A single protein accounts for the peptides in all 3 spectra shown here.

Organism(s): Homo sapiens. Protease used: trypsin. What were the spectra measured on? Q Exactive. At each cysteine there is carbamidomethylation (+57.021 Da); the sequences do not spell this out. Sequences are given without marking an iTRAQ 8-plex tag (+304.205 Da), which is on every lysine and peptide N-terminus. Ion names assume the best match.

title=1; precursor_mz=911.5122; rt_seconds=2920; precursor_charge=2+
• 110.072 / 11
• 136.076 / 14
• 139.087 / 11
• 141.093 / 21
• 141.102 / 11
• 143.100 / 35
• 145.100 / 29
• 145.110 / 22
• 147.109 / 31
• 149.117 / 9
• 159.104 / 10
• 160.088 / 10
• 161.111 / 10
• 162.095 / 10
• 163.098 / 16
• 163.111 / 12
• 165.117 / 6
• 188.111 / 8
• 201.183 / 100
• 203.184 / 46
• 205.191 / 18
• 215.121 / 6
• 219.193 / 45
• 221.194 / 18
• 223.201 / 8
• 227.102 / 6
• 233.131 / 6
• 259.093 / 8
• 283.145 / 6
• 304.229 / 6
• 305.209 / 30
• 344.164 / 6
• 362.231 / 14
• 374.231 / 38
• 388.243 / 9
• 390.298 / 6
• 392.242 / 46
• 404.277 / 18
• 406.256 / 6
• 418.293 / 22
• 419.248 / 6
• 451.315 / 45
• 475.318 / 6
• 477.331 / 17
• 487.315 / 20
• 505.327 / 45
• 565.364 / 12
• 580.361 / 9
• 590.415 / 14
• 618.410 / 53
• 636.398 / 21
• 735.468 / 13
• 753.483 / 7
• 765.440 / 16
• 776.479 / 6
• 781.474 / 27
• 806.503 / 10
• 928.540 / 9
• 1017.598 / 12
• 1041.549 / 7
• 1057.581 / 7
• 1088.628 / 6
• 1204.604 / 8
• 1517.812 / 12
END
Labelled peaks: 451.315 [y1] | 580.361 [y2] | 765.440 [y4] | 1041.549 [y6] | 1204.604 [y7] | 392.242 [b1] | 505.327 [b2] | 618.410 [b3] | 781.474 [b4] | 928.540 [b5] | 1057.581 [b6] | 487.315 [b2-H2O] | 477.331 [a2] | 590.415 [a3] | 753.483 [a4] | 136.076 [imm(Y)] | 305.209 [cleaved tag]
Plausible peptides:
1) SLLYFEGQEK - firm, 99%

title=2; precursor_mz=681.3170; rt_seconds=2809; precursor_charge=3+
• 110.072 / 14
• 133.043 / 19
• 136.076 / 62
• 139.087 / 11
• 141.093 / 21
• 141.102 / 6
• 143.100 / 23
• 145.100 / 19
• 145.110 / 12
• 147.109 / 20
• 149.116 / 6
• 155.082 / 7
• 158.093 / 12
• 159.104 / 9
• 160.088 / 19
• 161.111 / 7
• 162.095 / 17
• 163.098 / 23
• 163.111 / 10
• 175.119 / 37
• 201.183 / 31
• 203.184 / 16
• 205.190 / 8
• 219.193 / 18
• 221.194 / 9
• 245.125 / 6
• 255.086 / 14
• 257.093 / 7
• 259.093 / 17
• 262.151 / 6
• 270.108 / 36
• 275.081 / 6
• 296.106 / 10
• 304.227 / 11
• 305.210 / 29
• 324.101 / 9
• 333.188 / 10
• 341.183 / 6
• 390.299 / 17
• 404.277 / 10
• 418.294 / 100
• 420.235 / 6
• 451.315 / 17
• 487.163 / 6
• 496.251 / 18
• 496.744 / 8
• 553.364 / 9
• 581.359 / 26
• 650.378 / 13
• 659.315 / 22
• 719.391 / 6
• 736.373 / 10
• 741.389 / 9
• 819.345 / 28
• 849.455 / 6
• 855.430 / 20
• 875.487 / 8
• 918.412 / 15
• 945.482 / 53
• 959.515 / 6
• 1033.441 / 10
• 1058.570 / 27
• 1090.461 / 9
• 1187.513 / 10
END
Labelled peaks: 175.119 [y1] | 262.151 [y2] | 333.188 [y3] | 496.251 [y4] | 659.315 [y5] | 819.345 [y6] | 918.412 [y7] | 1033.441 [y8] | 1090.461 [y9] | 1187.513 [y10] | 418.294 [b1] | 581.359 [b2] | 741.389 [b3] | 855.430 [b4] | 158.093 [y1-NH3] | 245.125 [y2-NH3] | 390.299 [a1] | 553.364 [a2] | 270.108 [internal PGD] | 487.163 [internal CYY] | 133.043 [imm(C(cam))] | 136.076 [imm(Y)] | 305.210 [cleaved tag]
Plausible peptides:
1) LYCNPGDVCYYASR - firm, 99%

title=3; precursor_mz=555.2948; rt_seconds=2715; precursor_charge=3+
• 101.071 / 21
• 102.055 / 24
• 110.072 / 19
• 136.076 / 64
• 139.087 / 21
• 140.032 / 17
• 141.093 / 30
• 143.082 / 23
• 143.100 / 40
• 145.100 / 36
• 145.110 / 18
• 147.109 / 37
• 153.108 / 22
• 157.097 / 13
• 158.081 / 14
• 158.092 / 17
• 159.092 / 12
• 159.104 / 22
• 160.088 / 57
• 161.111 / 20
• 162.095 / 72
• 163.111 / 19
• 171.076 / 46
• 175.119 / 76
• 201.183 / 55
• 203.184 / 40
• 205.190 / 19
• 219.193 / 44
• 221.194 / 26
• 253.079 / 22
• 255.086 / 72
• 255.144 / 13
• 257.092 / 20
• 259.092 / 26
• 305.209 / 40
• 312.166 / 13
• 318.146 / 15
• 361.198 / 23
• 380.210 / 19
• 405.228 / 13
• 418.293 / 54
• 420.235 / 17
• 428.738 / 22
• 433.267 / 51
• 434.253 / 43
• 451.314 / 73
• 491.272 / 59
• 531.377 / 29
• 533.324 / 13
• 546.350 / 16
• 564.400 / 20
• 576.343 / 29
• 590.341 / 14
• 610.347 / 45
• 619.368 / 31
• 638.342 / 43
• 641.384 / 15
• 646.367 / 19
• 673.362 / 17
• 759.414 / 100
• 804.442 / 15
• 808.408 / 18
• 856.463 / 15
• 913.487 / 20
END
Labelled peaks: 175.119 [y1] | 646.367 [y6] | 759.414 [y7] | 380.210 [y7 2+] | 856.463 [y8] | 428.738 [y8 2+] | 913.487 [y9] | 434.253 [b1] | 491.272 [b2] | 638.342 [b3] | 808.408 [b5] | 158.092 [y1-NH3] | 255.144 [y2-NH3] | 312.166 [y3-NH3] | 610.347 [a3] | 318.146 [internal GFP[Oxidation]] | 102.055 [imm(E)] | 305.209 [cleaved tag]
Plausible peptides:
1) EGFP[Oxidation]GPP[Oxidation]GFIGPR - good, 90%

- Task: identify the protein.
  Collagen alpha-2(IV) chain (COL4A2, P08572).